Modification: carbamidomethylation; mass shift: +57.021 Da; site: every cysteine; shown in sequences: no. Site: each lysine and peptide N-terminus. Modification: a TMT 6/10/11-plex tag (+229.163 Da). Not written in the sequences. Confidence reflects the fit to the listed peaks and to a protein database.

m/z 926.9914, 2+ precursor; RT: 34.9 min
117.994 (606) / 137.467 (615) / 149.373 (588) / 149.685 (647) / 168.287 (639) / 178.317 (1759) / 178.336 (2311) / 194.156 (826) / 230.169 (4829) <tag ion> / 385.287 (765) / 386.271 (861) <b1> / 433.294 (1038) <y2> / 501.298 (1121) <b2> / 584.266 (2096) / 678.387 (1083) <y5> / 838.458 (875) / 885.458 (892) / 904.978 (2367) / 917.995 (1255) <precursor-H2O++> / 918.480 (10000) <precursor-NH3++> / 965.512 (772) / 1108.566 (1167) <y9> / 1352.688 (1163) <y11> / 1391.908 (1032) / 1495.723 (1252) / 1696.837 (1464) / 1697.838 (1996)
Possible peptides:
1) RDLMACAQTGSGK [strong]
Modified residues: only the fixed ones
Calculated mass: 1851.9701 Da
Precursor error: -1.0 ppm
Cleavages seen: 5 of 12
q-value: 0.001
Order not shown by the fragments: L3-M4, A5-Q8, T9-S11, G12-K13

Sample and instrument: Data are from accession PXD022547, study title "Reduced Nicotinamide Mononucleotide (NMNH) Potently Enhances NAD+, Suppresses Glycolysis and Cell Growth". Biological source: Homo sapiens. Conditions of this sample: material: cultured cells. Proteins were digested with trypsin. Tandem mass spectra were obtained on Orbitrap Fusion Lumos by means of HCD fragmentation.